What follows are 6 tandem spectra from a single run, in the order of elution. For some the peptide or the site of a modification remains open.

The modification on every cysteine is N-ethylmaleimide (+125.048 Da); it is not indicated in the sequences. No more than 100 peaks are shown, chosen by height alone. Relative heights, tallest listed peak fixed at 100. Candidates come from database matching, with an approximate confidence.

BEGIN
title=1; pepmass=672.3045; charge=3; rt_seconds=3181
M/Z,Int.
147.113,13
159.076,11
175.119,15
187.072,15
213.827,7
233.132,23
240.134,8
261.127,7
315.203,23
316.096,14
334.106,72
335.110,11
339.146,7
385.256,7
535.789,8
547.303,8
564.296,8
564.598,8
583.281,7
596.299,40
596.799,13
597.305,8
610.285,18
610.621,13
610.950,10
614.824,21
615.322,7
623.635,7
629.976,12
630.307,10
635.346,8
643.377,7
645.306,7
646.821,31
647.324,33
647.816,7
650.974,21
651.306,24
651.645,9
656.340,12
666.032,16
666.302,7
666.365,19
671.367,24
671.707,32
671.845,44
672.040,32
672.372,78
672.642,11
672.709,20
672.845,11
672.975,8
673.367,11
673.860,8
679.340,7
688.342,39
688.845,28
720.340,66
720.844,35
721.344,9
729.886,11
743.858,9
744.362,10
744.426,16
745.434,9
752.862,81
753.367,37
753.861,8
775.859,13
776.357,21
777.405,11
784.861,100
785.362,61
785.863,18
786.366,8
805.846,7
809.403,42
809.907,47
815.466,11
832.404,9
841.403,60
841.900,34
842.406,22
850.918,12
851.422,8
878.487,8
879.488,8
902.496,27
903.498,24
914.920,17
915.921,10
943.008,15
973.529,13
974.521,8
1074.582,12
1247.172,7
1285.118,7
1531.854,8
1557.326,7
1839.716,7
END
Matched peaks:
| m/z | ion |
|---|---|
| 175.119 | y1 |
| 385.256 | y3 |
| 720.340 | y14^2 |
| 784.861 | y15^2 |
| 841.403 | y16^2 |
| 914.920 | y17^2 |
| 610.285 | y17^3 |
| 187.072 | b2 |
| 334.106 | b3 |
| 775.859 | y15-H2O^2 |
| 832.404 | y16-H2O^2 |
| 316.096 | b3-H2O |
| 159.076 | a2 |
| 650.974 | parent-CH4SO^3 |
| 666.302 | parent-H2O^3 |
| 335.110 | b3 iso1 |
| 610.621 | y17^3 iso1 |
| 610.950 | y17^3 iso2 |
| 651.306 | parent-CH4SO^3 iso1 |
| 651.645 | parent-CH4SO^3 iso2 |
| 720.844 | y14^2 iso1 |
| 721.344 | y14^2 iso2 |
| 776.357 | y15-H2O^2 iso1 |
| 785.362 | y15^2 iso1 |
| 785.863 | y15^2 iso2 |
| 786.366 | y15^2 iso3 |
| 841.900 | y16^2 iso1 |
| 842.406 | y16^2 iso2 |
Putative IDs:
1. GEM[+15.9949]IEMTGTM[+31.9898]SGGGSRPIR, probability 0.20
2. GEM[+15.9949]IEM[+31.9898]TGTMSGGGSRPIR, probability 0.15
3. anything else, probability 0.65

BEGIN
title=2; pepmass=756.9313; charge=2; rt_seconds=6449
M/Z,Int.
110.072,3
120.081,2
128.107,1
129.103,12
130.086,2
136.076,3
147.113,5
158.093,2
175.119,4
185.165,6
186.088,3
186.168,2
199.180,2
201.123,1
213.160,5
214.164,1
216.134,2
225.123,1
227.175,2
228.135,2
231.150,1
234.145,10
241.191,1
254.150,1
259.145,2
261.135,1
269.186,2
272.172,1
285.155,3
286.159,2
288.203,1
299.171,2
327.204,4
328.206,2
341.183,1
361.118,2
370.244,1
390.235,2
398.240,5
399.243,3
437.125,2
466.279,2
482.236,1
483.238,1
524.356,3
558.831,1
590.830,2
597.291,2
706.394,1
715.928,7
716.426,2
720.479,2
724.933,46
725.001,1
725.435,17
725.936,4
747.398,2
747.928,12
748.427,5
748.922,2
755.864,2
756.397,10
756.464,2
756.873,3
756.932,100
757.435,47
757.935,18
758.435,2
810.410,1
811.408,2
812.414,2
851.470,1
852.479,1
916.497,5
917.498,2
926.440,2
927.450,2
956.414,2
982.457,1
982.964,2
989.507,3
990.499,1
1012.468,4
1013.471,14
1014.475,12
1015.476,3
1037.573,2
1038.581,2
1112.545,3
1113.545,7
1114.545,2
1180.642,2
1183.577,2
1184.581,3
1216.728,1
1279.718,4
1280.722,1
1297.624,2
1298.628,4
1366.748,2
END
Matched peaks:
| m/z | ion |
|---|---|
| 147.113 | y1 |
| 234.145 | y2 |
| 390.235 | y4 |
| 989.507 | y9 |
| 269.186 | b2 |
| 524.356 | b4 |
| 720.479 | b6 |
| 1180.642 | b10 |
| 590.830 | b10^2 |
| 1279.718 | b11 |
| 1366.748 | b12 |
| 129.103 | y1-H2O |
| 130.086 | y1-NH3 |
| 216.134 | y2-H2O |
| 128.107 | a1 |
| 241.191 | a2 |
| 724.933 | parent-CH4SO^2 |
| 747.928 | parent-H2O^2 |
| 756.932 | parent^2 |
| 725.435 | parent-CH4SO^2 iso1 |
| 725.936 | parent-CH4SO^2 iso2 |
| 748.427 | parent-H2O^2 iso1 |
| 748.922 | parent-H2O^2 iso2 |
| 757.435 | parent^2 iso1 |
| 757.935 | parent^2 iso2 |
| 758.435 | parent^2 iso3 |
| 1280.722 | b11 iso1 |
Putative IDs:
1. [+42.0106]-LLVRPVM[+15.9949]QQGVSK, probability 0.75
2. anything else, probability 0.25

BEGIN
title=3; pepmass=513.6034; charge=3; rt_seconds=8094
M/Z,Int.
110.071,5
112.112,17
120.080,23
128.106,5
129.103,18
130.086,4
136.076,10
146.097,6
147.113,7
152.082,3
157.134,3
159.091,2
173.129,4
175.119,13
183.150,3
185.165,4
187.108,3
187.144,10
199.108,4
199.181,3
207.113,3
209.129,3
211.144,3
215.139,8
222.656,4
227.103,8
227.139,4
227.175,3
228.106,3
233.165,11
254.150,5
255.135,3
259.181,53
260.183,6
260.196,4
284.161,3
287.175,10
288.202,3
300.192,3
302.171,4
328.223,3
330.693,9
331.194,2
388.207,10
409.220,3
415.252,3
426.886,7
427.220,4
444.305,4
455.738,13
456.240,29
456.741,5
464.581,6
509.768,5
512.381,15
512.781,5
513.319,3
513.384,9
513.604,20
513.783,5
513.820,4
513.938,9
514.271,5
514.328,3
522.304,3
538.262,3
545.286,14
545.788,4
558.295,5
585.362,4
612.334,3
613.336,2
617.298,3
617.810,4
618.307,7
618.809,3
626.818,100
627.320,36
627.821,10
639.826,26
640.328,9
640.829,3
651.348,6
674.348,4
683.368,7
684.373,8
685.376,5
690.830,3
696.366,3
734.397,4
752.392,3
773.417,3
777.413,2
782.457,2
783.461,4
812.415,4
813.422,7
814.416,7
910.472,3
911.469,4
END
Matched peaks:
| m/z | ion |
|---|---|
| 175.119 | y1 |
| 288.202 | y2 |
| 444.305 | y3 |
| 222.656 | y3^2 |
| 330.693 | y5^2 |
| 388.207 | y6^2 |
| 509.768 | y8^2 |
| 545.286 | y9^2 |
| 626.818 | y10^2 |
| 287.175 | b2 |
| 617.810 | y10-H2O^2 |
| 618.307 | y10-NH3^2 |
| 617.298 | b10-H2O^2 |
| 146.097 | a1 |
| 259.181 | a2 |
| 513.604 | parent^3 |
| 120.080 | F immonium |
| 136.076 | Y immonium |
| 260.183 | a2 iso1 |
| 331.194 | y5^2 iso1 |
| 513.938 | parent^3 iso1 |
| 514.271 | parent^3 iso2 |
| 545.788 | y9^2 iso1 |
| 618.809 | y10-NH3^2 iso1 |
| 627.320 | y10^2 iso1 |
| 627.821 | y10^2 iso2 |
Putative IDs:
1. [+26.0157]-FIYAKDDTDRIR, probability 0.80
2. anything else, probability 0.20

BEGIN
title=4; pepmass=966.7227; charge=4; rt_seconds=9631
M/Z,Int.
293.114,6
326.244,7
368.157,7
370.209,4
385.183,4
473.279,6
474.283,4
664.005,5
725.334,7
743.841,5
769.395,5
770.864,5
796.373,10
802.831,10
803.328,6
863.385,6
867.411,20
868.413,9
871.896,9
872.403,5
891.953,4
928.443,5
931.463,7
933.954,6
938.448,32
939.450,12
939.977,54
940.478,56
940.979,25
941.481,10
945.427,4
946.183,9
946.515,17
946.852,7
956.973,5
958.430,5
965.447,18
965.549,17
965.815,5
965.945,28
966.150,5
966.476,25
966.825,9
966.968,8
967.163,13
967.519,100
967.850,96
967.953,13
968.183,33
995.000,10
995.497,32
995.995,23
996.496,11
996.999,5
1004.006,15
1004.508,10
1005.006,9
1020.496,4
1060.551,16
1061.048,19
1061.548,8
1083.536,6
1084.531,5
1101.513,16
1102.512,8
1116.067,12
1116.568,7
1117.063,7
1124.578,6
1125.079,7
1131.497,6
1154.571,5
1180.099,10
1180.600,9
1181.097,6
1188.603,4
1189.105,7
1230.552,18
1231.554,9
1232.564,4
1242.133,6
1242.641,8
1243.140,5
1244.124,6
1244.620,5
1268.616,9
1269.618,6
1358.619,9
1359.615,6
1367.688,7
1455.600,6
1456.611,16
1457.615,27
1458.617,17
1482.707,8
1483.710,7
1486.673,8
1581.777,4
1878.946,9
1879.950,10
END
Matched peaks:
| m/z | ion |
|---|---|
| 769.395 | y6 |
| 1083.536 | y8 |
| 1154.571 | y9 |
| 1268.616 | y10 |
| 1367.688 | y11 |
| 1482.707 | y12 |
| 1581.777 | y13 |
| 1878.946 | y16 |
| 939.977 | y16^2 |
| 1004.006 | y17^2 |
| 1060.551 | y18^2 |
| 1124.578 | y19^2 |
| 1188.603 | y20^2 |
| 725.334 | b7 |
| 796.373 | b8 |
| 867.411 | b9 |
| 938.448 | b10 |
| 1101.513 | b11 |
| 1230.552 | b12 |
| 1358.619 | b13 |
| 1486.673 | b14 |
| 743.841 | b14^2 |
| 871.896 | b16^2 |
| 928.443 | b17^2 |
| 931.463 | y16-NH3^2 |
| 995.000 | y17-H2O^2 |
| 995.497 | y17-NH3^2 |
| 1116.067 | y19-NH3^2 |
| 1180.099 | y20-NH3^2 |
| 1244.124 | y21-NH3^2 |
| 863.385 | b16-NH3^2 |
| 293.114 | internal YE |
| 370.209 | internal QQI |
| 385.183 | internal QQQ |
| 868.413 | b9 iso1 |
| 872.403 | b16^2 iso1 |
| 939.450 | b10 iso1 |
| 940.478 | y16^2 iso1 |
| 940.979 | y16^2 iso2 |
| 941.481 | y16^2 iso3 |
| 995.995 | y17-NH3^2 iso1 |
| 996.496 | y17-NH3^2 iso2 |
| 996.999 | y17-NH3^2 iso3 |
| 1004.508 | y17^2 iso1 |
| 1005.006 | y17^2 iso2 |
| 1061.048 | y18^2 iso1 |
| 1061.548 | y18^2 iso2 |
| 1084.531 | y8 iso1 |
| 1102.512 | b11 iso1 |
| 1116.568 | y19-NH3^2 iso1 |
| 1117.063 | y19-NH3^2 iso2 |
| 1125.079 | y19^2 iso1 |
| 1180.600 | y20-NH3^2 iso1 |
| 1181.097 | y20-NH3^2 iso2 |
| 1189.105 | y20^2 iso1 |
| 1231.554 | b12 iso1 |
| 1232.564 | b12 iso2 |
| 1244.620 | y21-NH3^2 iso1 |
| 1269.618 | y10 iso1 |
| 1359.615 | b13 iso1 |
| 1483.710 | y12 iso1 |
| 1879.950 | y16 iso1 |
Putative IDs:
1. TWAHSAAAAAYEQQQQIQPSLVDVNAWQTQQHQK as its M+2 isotope, probability 0.99
Molecular formula: C169H253N51O54; Matched intensity: 55%; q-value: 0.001

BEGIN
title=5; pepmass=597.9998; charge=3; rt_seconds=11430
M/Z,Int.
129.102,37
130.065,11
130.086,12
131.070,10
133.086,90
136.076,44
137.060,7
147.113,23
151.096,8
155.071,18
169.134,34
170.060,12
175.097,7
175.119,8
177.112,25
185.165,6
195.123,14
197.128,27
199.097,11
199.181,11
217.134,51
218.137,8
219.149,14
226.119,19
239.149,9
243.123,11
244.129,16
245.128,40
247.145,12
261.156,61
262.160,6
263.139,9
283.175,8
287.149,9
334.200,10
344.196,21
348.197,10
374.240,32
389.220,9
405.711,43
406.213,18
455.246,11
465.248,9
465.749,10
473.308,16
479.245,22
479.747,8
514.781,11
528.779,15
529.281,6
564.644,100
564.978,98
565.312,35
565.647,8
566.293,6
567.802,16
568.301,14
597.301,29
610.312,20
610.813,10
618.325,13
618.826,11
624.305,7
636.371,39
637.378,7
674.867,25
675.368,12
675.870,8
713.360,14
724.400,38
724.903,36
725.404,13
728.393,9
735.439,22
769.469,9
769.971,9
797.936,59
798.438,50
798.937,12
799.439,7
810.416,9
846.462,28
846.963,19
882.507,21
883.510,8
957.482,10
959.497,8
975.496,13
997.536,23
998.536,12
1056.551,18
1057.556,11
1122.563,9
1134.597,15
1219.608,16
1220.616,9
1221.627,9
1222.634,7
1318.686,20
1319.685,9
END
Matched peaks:
| m/z | ion |
|---|---|
| 147.113 | y1 |
| 261.156 | y2 |
| 374.240 | y3 |
| 473.308 | y4 |
| 636.371 | y5 |
| 735.439 | y6 |
| 882.507 | y7 |
| 997.536 | y8 |
| 1134.597 | y9 |
| 567.802 | y9^2 |
| 618.325 | y10^2 |
| 674.867 | y11^2 |
| 724.400 | y12^2 |
| 797.936 | y13^2 |
| 846.462 | y14^2 |
| 564.644 | y14^3 |
| 197.128 | b2 |
| 344.196 | b3 |
| 455.246 | b8^2 |
| 1056.551 | b9 |
| 528.779 | b9^2 |
| 1318.686 | b11 |
| 129.102 | y1-H2O |
| 130.086 | y1-NH3 |
| 244.129 | y2-NH3 |
| 169.134 | a2 |
| 217.134 | internal PF-CO |
| 219.149 | internal FV-CO |
| 245.128 | internal PF |
| 247.145 | internal FV |
| 263.139 | internal VY |
| 136.076 | Y immonium |
| 218.137 | internal PF-CO iso1 |
| 262.160 | y2 iso1 |
| 529.281 | b9^2 iso1 |
| 564.978 | y14^3 iso1 |
| 565.312 | y14^3 iso2 |
| 565.647 | y14^3 iso3 |
| 568.301 | y9^2 iso1 |
| 618.826 | y10^2 iso1 |
| 637.378 | y5 iso1 |
| 675.368 | y11^2 iso1 |
| 675.870 | y11^2 iso2 |
| 724.903 | y12^2 iso1 |
| 725.404 | y12^2 iso2 |
| 798.438 | y13^2 iso1 |
| 798.937 | y13^2 iso2 |
| 799.439 | y13^2 iso3 |
| 846.963 | y14^2 iso1 |
| 883.510 | y7 iso1 |
| 998.536 | y8 iso1 |
| 1057.556 | b9 iso1 |
| 1319.685 | b11 iso1 |
Putative IDs:
1. VPFVLTHDFVYVINK as its M+1 isotope, probability 0.99
Molecular formula: C88H131N19O21; Matched intensity: 67%; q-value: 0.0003

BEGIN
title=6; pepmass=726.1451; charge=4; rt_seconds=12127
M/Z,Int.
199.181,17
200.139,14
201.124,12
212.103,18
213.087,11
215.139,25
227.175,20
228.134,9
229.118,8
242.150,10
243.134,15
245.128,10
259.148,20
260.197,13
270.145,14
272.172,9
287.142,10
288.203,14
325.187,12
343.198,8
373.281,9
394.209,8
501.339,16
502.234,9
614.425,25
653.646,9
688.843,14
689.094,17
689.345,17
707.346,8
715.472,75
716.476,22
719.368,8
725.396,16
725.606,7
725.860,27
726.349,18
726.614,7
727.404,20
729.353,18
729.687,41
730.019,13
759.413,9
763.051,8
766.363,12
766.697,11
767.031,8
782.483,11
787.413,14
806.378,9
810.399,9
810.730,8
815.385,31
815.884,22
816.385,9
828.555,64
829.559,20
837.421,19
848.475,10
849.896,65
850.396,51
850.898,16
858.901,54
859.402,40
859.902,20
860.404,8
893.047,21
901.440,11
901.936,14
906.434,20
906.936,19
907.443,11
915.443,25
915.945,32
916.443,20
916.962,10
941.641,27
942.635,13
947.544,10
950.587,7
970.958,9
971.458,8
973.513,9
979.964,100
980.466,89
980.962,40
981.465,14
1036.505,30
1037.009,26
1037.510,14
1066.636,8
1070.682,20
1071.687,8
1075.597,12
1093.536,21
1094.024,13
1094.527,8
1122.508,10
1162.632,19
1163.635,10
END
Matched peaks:
| m/z | ion |
|---|---|
| 260.197 | y2 |
| 373.281 | y3 |
| 501.339 | y4 |
| 614.425 | y5 |
| 715.472 | y6 |
| 828.555 | y7 |
| 941.641 | y8 |
| 1070.682 | y9 |
| 837.421 | b7 |
| 707.346 | b12^2 |
| 815.385 | b14^2 |
| 858.901 | b15^2 |
| 915.443 | b16^2 |
| 979.964 | b17^2 |
| 653.646 | b17^3 |
| 1036.505 | b18^2 |
| 806.378 | b14-H2O^2 |
| 849.896 | b15-H2O^2 |
| 906.434 | b16-H2O^2 |
| 970.958 | b17-H2O^2 |
| 199.181 | internal IL-CO |
| 200.139 | internal LN-CO |
| 201.124 | internal SL |
| 215.139 | internal LT |
| 227.175 | internal IL |
| 228.134 | internal LN |
| 242.150 | internal LQ |
| 243.134 | internal LE |
| 325.187 | internal TLQ-H2O |
| 343.198 | internal TLQ |
| 716.476 | y6 iso1 |
| 815.884 | b14^2 iso1 |
| 816.385 | b14^2 iso2 |
| 829.559 | y7 iso1 |
| 850.396 | b15-H2O^2 iso1 |
| 850.898 | b15-H2O^2 iso2 |
| 859.402 | b15^2 iso1 |
| 859.902 | b15^2 iso2 |
| 860.404 | b15^2 iso3 |
| 906.936 | b16-H2O^2 iso1 |
| 907.443 | b16-H2O^2 iso2 |
| 915.945 | b16^2 iso1 |
| 916.443 | b16^2 iso2 |
| 971.458 | b17-H2O^2 iso1 |
| 980.466 | b17^2 iso1 |
| 980.962 | b17^2 iso2 |
| 981.465 | b17^2 iso3 |
| 1037.009 | b18^2 iso1 |
| 1037.510 | b18^2 iso2 |
| 1071.687 | y9 iso1 |
Putative IDs:
1. KHNQSLEPHLNDSESIEILTLQLLK as its M+2 isotope, probability 0.99
Molecular formula: C127H211N35O42; Matched intensity: 66%; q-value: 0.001

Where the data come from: Source organism: Drosophila melanogaster. Recorded for this sample: strain: S2R+; material: cells; genotype: control knockdown (lacZ dsRNA). The proteins had been digested by trypsin. Spectra from Q Exactive Plus, fragmentation method HCD.